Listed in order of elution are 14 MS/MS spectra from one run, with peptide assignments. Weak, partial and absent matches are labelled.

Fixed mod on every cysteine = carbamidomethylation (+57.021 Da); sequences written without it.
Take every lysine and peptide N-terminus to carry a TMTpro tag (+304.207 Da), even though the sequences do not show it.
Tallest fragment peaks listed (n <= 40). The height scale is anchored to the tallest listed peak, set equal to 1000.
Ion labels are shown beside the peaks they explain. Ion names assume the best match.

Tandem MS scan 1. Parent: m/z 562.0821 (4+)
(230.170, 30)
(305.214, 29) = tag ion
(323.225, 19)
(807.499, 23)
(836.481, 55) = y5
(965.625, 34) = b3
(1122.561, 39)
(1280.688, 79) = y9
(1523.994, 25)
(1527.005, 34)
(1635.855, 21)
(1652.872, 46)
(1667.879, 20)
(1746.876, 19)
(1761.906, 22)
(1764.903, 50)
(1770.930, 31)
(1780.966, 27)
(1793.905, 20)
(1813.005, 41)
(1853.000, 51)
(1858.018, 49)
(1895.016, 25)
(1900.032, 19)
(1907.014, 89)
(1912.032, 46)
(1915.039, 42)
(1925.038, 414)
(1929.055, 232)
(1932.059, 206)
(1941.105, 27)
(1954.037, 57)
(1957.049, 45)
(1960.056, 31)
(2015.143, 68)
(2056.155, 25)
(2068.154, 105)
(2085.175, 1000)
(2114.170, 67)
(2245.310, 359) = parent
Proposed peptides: {"LKDSNSRPSSNK": 0.60, "anything else": 0.40}
Neutral mass: 2244.299 Da

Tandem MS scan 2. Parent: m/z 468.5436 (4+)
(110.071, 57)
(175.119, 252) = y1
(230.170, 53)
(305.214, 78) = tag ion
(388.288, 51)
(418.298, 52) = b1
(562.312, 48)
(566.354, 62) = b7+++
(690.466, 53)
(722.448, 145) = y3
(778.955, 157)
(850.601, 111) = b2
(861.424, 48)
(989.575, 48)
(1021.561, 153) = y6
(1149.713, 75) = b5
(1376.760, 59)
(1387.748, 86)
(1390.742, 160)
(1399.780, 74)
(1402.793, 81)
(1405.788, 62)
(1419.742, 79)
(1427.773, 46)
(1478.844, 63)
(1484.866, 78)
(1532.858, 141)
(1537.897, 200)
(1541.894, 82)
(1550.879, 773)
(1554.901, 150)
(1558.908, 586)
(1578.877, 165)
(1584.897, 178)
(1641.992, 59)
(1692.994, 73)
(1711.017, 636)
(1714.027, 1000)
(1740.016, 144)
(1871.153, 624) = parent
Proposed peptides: {"LKPSDKDR": 0.90}
Modified residues: only the fixed ones
Molecular formula: C64[13C]21H146N16[15N]6O23
Monoisotopic mass: 1870.1458 Da
Neutral mass: 1870.145 Da

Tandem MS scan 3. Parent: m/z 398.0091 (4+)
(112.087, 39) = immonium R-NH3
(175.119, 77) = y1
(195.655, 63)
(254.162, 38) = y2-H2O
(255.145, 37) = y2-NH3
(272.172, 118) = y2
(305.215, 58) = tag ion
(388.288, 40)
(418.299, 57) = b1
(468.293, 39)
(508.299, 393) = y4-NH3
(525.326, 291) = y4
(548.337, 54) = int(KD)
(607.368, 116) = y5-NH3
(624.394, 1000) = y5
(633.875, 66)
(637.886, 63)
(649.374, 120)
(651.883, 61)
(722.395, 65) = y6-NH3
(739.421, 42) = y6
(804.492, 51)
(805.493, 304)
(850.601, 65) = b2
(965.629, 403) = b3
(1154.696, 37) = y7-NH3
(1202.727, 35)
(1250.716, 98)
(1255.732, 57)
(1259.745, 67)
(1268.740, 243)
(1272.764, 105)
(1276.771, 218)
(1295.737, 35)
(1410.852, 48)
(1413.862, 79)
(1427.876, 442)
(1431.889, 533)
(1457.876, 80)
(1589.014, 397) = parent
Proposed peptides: {"IKDVPRPR": 0.99}
Modified residues: only the fixed ones
Molecular formula: C59[13C]14H127N17[15N]4O17
Monoisotopic mass: 1588.0070 Da
Neutral mass: 1588.007 Da

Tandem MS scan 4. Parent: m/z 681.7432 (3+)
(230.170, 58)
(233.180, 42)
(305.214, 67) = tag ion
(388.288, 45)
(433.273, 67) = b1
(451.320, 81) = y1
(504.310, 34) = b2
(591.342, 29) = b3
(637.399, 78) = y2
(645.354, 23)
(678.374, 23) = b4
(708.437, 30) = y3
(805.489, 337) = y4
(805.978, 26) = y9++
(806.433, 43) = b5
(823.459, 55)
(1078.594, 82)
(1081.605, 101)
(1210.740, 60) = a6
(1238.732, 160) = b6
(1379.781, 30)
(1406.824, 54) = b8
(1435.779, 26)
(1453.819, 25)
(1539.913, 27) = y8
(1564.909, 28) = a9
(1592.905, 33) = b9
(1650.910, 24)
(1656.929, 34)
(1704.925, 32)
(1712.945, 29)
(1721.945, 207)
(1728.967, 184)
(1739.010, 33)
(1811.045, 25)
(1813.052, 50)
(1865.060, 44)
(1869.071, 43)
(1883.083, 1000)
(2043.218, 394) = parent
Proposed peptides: {"QASSQKPAWK": 0.99}
Modified residues: only the fixed ones
Molecular formula: C74[13C]21H154N18[15N]6O24
Monoisotopic mass: 2042.2094 Da
Neutral mass: 2042.208 Da

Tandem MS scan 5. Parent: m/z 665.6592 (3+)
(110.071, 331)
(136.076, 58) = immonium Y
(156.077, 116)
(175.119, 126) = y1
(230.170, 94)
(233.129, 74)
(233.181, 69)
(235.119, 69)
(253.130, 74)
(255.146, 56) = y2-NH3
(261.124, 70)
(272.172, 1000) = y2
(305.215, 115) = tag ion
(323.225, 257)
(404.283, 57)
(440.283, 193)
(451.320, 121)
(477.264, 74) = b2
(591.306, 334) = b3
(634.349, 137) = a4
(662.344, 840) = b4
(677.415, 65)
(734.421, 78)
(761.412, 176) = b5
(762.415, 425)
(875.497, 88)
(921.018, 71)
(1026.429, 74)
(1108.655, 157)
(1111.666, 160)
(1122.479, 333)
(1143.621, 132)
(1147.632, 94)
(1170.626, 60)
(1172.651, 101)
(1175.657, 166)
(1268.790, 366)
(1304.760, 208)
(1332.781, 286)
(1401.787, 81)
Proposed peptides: {"GDNAVIPYETDEDPR": 0.90}
Modified residues: only the fixed ones
Molecular formula: C79[13C]7H132N20[15N]2O32
Monoisotopic mass: 1993.9554 Da
Neutral mass: 1993.956 Da

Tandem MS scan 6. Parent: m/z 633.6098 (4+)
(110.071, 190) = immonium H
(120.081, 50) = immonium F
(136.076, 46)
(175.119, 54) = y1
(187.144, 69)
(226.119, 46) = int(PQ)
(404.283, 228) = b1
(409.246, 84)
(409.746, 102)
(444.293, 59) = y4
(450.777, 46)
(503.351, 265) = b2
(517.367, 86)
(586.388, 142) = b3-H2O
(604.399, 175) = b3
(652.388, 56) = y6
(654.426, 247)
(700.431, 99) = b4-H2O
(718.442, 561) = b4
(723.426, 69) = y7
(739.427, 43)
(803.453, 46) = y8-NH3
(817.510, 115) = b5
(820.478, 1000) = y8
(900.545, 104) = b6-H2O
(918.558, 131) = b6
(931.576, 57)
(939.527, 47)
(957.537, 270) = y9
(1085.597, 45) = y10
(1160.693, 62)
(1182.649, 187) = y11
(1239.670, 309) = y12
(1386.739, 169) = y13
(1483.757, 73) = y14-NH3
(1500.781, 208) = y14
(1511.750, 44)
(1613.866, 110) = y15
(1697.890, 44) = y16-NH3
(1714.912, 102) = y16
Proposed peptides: {"VVTNVTLNFGPQHPAAHGVLR": 0.99}
Modified residues: only the fixed ones
Molecular formula: C108[13C]7H184N32[15N]2O30
Monoisotopic mass: 2530.4093 Da
Neutral mass: 2530.410 Da

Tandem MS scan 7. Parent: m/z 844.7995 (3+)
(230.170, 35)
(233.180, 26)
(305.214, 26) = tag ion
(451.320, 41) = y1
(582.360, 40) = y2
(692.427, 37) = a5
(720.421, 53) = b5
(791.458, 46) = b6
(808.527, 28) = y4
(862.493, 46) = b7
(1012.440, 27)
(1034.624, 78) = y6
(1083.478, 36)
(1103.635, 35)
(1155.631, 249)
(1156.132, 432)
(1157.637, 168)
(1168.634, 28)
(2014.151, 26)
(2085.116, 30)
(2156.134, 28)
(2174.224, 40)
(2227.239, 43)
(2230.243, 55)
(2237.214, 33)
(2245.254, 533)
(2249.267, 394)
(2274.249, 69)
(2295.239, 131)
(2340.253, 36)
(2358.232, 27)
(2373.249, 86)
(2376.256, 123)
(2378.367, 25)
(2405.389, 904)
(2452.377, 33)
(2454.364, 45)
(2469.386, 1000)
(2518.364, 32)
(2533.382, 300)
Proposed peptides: {"SGTGIAAM(+15.99)SVM(+15.99)RPELIMK": 0.90}
Modified residues: oxidation on M8 and oxidation on M11
Molecular formula: C96[13C]14H192N24[15N]4O32S3
Monoisotopic mass: 2531.3771 Da
Neutral mass: 2531.377 Da

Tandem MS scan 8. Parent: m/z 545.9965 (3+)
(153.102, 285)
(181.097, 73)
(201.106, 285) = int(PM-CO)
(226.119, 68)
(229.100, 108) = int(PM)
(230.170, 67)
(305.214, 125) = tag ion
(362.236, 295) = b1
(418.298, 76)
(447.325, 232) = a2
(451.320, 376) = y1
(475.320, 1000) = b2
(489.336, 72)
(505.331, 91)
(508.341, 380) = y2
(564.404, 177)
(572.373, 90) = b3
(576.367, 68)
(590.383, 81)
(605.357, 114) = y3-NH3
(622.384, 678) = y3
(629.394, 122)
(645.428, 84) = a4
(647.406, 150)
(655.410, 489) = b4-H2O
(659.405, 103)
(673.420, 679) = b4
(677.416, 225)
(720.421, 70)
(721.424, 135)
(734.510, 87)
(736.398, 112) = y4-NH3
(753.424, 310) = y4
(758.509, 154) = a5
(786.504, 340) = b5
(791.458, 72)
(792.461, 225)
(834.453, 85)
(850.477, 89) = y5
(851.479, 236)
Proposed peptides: {"GIPTLPMNGK": 0.99}
Modified residues: only the fixed ones
Molecular formula: C61[13C]14H128N14[15N]4O19S
Monoisotopic mass: 1634.9675 Da
Neutral mass: 1634.968 Da

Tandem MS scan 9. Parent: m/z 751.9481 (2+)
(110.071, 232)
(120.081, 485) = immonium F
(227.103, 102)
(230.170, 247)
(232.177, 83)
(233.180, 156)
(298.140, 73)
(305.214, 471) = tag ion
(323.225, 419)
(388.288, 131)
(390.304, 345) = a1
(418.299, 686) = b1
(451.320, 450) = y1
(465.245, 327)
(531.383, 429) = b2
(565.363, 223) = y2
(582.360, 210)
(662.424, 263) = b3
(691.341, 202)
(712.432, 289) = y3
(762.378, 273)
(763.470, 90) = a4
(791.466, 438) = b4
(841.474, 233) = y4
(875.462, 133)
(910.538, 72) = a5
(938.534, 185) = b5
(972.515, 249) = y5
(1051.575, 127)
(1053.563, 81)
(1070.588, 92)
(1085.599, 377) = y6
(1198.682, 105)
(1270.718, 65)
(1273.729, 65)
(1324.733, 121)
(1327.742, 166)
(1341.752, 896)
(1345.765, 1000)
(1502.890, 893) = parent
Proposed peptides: {"ILMEFNK": 0.99}
Modified residues: only the fixed ones
Molecular formula: C57[13C]14H117N11[15N]4O17S
Monoisotopic mass: 1501.8824 Da
Neutral mass: 1501.882 Da

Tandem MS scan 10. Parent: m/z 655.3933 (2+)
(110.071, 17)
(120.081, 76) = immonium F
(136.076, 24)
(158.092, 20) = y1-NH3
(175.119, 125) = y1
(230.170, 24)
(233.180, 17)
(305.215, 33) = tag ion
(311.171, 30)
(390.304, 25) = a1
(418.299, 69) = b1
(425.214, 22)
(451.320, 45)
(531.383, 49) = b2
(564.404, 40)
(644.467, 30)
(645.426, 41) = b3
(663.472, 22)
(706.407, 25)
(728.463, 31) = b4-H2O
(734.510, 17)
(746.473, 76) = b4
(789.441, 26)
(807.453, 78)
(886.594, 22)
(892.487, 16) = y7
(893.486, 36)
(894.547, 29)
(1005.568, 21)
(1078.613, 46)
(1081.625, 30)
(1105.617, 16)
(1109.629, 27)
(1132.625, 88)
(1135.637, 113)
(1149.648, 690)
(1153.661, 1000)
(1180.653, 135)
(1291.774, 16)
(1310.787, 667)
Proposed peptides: {"LLNTFLER": 0.90}
Modified residues: only the fixed ones
Molecular formula: C54[13C]7H101N13[15N]2O16
Monoisotopic mass: 1308.7726 Da
Neutral mass: 1308.772 Da

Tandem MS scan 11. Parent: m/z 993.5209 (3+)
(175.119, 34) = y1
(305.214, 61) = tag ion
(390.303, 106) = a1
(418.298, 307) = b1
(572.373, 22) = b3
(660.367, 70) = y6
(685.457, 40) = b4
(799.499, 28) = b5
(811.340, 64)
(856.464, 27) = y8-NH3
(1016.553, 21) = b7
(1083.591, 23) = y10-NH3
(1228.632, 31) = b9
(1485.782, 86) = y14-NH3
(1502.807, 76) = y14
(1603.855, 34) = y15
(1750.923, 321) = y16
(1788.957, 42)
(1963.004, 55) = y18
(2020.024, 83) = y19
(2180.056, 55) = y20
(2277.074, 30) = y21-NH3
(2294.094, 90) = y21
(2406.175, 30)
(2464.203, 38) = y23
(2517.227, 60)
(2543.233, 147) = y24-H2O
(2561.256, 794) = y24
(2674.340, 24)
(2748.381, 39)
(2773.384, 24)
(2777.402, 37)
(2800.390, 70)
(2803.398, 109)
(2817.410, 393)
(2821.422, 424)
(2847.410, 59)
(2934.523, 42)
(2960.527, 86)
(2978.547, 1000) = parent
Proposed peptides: {"LPGINCGPDFTPSFANLGRPTLSSR": 0.99}
Modified residues: only the fixed ones
Molecular formula: C125[13C]7H209N35[15N]2O39S
Monoisotopic mass: 2977.5405 Da
Neutral mass: 2977.541 Da

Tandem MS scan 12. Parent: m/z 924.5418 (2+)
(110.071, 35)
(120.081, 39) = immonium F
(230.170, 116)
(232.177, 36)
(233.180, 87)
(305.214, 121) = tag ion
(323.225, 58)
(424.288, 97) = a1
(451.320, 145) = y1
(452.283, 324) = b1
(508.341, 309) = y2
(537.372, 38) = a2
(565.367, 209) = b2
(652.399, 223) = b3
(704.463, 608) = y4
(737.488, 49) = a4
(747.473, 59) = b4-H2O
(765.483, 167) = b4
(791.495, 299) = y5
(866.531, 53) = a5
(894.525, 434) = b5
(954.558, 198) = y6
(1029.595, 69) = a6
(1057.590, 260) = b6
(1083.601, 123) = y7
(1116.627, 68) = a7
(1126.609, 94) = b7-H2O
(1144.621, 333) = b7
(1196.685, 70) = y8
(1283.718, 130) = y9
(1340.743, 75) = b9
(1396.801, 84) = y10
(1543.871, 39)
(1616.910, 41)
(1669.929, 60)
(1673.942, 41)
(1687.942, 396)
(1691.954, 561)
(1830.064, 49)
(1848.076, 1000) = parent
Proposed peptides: {"FLSLEYSPVGK": 0.99}
Modified residues: only the fixed ones
Molecular formula: C75[13C]14H140N14[15N]4O23
Monoisotopic mass: 1847.0690 Da
Neutral mass: 1847.069 Da

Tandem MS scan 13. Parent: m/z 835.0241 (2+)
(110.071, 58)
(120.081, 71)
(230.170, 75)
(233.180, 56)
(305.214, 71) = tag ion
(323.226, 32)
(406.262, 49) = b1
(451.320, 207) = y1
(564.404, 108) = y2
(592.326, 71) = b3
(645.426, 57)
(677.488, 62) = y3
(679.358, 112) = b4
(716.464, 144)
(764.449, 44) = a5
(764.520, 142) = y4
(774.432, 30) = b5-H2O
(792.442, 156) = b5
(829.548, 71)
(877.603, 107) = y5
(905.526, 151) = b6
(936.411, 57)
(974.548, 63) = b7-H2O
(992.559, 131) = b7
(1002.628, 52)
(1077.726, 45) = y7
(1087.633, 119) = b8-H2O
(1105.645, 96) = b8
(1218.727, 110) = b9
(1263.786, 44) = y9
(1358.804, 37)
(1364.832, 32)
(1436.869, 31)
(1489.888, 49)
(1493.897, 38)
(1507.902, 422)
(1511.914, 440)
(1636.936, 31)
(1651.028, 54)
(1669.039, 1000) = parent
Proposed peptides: {"TGESILSLLK": 0.99}
Modified residues: only the fixed ones
Molecular formula: C63[13C]14H135N13[15N]4O22
Monoisotopic mass: 1668.0319 Da
Neutral mass: 1668.034 Da

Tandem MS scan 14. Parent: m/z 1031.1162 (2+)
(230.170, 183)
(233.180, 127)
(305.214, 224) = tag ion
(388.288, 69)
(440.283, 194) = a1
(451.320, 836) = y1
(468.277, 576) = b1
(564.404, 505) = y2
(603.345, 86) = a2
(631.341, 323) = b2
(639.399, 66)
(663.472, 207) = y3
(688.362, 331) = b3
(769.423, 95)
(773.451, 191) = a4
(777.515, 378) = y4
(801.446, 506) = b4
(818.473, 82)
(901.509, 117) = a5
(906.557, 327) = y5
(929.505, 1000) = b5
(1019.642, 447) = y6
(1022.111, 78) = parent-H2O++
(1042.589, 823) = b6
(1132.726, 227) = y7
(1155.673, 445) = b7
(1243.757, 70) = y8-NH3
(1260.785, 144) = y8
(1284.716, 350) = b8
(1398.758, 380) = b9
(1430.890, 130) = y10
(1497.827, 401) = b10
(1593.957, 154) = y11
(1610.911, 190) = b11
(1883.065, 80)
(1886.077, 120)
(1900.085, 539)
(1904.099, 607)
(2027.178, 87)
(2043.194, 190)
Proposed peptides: {"YYGLQILENVIK": 0.99}
Modified residues: only the fixed ones
Molecular formula: C85[13C]14H159N17[15N]4O25
Monoisotopic mass: 2060.2167 Da
Neutral mass: 2060.218 Da

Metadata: The sample originates from Rattus norvegicus. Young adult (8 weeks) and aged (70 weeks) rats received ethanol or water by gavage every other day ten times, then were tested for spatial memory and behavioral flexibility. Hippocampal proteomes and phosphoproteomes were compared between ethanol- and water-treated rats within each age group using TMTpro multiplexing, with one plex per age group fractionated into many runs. The sample: material: hippocampus; time: aged (70 weeks old at start); tmt mix: ethanol gavage and water gavage rats; fraction: 5. Digested with trypsin. Mass spectrometer used: Q Exactive HF.